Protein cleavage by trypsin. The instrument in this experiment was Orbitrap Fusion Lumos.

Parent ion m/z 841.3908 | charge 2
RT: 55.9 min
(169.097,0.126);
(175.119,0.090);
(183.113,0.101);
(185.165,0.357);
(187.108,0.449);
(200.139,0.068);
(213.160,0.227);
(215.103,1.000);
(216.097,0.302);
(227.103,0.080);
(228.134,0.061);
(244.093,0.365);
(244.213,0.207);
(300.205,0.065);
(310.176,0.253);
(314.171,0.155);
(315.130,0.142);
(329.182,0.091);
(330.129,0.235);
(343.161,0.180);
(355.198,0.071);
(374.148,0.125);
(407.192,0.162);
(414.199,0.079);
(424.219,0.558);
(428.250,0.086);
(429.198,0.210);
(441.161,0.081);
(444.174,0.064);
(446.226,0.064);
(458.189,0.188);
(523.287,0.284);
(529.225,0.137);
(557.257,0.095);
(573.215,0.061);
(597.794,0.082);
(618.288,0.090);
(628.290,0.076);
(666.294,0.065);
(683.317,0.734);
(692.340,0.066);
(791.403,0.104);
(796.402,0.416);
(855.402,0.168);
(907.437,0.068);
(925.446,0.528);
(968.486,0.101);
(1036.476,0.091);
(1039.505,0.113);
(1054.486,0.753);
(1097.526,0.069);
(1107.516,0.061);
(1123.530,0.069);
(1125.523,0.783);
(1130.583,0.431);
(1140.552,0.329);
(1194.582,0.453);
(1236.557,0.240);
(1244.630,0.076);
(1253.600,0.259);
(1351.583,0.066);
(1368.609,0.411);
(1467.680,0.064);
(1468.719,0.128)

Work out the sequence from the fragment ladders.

The uncharged mass of the precursor at m/z 841.3908 (2+) is 1680.767 Da.

y ladder from the C-terminus, baseline water + proton = 19.018:
y2 310.176: +291.158 = possibly K + Y
y3 424.219: +114.043 = N
y4 523.287: +99.068 = V
y5 683.317: +160.030 = C(+57.02)
y6 796.402: +113.085 = L/I
y7 925.446: +129.044 = E
y8 1054.486: +129.040 = E
y9 1125.523: +71.037 = A
y11 1368.609: +243.086 = possibly D + Q, or E + N, or G + W
y12 1467.680: +99.071 = V
Between the last y ion and the whole peptide (MH+): 214.09 = possibly D + V

Reading the b ions from the N-terminus, with a proton (1.007) as the start:
b2 215.103: +214.096 = possibly D + V
b3 314.171: +99.068 = V
b4 429.198: +115.027 = D
b5 557.257: +128.059 = Q
b6 628.290: +71.033 = A

Combined: [214.096]VDQAEELC[Carbamidomethyl]VN[291.158]. These steps give only the mass of each gap. Any L could be I.

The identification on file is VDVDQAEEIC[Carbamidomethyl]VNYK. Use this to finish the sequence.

VD accounts for the 214.096 gap (calc. 214.095).
YK accounts for the 291.158 gap (calc. 291.158).
Whole peptide: calculated 1680.767 Da, measured 1680.767.

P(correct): 0.99
Peak assignments:
310.176	y2
424.219	y3
523.287	y4
683.317	y5
796.402	y6
925.446	y7
1054.486	y8
1125.523	y9
1368.609	y11
1467.680	y12
215.103	b2
314.171	b3
429.198	b4
557.257	b5
628.290	b6
407.192	y3-17
666.294	y5-17
907.437	y7-18
1036.476	y8-18
1107.516	y9-18
1236.557	y10-17
618.288	y10-18^2
1351.583	y11-17
187.108	a2
216.097	internal DQ-28
244.093	internal DQ
315.130	internal DQA
330.129	internal DVD
343.161	internal VDQ
374.148	internal C[Carbamidomethyl]VN
414.199	internal VDQA
444.174	internal DQAE
458.189	internal DVDQ
Likely interfering peptide: LGTTNPEIYEM[Oxidation]QIR, 2+, precursor 840.92. Ions: y1 175.119, y5 692.340, y6 855.402, y7 968.486, y8 1097.526, y9 1194.582